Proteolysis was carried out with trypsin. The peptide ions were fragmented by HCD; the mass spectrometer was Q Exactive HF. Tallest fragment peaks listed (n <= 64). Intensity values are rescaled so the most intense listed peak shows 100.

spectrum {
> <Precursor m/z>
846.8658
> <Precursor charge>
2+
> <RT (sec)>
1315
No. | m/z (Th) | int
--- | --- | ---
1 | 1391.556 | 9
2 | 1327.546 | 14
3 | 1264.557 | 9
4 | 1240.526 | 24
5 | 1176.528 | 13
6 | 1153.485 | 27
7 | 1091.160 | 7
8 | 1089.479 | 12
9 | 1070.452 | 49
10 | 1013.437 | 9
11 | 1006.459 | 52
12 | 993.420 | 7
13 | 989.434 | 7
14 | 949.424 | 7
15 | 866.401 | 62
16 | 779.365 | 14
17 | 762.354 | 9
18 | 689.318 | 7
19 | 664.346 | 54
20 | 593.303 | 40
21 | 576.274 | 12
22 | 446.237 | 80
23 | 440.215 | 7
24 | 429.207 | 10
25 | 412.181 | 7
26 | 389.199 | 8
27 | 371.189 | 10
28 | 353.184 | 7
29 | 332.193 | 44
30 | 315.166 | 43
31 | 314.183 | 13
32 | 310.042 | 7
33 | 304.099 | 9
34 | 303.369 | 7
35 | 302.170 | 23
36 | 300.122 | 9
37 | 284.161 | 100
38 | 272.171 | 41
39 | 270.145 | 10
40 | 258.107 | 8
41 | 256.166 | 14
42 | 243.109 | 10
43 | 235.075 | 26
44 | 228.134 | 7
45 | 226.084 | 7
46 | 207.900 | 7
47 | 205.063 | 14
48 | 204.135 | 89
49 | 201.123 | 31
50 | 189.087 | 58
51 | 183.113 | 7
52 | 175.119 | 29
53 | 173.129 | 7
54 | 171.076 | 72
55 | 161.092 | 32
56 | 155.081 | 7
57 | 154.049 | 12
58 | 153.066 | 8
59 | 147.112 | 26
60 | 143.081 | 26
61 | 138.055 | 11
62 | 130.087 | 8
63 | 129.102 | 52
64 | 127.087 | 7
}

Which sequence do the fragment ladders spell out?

The precursor, m/z 846.8658 with charge state 2+, has neutral mass 1691.717 Da.

The y series is read from the C-terminus and starts from water plus a proton (19.018):
y1 147.112: +128.094 = K
y2 204.135: +57.023 = G
y3 332.193: +128.058 = Q
y4 446.237: +114.044 = N
y5 593.303: +147.066 = F
y6 664.346: +71.043 = A
y7 779.365: +115.019 = D
y8 866.401: +87.036 = S
y9 1013.437: +147.036 = M(+15.99)
y10 1070.452: +57.015 = G
y ion 1391.556: +321.104 = a gap, left open
What remains between the final y ion and the whole peptide (MH+)? 301.17 = a gap, left open

b series, N-terminal residue first, counted from a proton (1.007):
b2 189.087: +188.080 = perhaps G + M, or S + T (order unknown)
b3 302.170: +113.083 = L/I
b4 389.199: +87.029 = S

Between the cleavages of b 389.199 and y 1070.452, by the precursor mass: 234.08 = perhaps A + Y, or F + S, or M(+15.99) + S (order unknown)

From these steps alone: [gap 188.080]LS[gap 234.08]GM[Oxidation]SDAFNQGK. Any L could be I.

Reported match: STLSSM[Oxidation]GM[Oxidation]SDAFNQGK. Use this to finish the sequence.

ST weighs 188.080, for the gap of 188.080.
SM[Oxidation] weighs 234.067, for the gap of 234.08.
Calculated mass 1691.713 Da; observed 1691.717 Da.

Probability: 0.99
Peak assignments:
ion	m/z
y1	147.11
y2	204.14
y3	332.19
y4	446.24
y5	593.30
y6	664.35
y7	779.37
y8	866.40
y9	1013.44
y10	1070.45
y13	1391.56
b2	189.09
b3	302.17
b4	389.20
y1-18	129.10
y1-17	130.09
y3-18	314.18
y3-17	315.17
y4-17	429.21
y5-17	576.27
y10-64	1006.46
y12-64	1240.53
b2-18	171.08
b3-18	284.16
b4-18	371.19
a2	161.09
int(LS-28)	173.13
int(LS-18)	183.11
int(LS)	201.12
int(M[Oxidation]G)	205.06
int(SM[Oxidation])	235.08
int(NQ)	243.11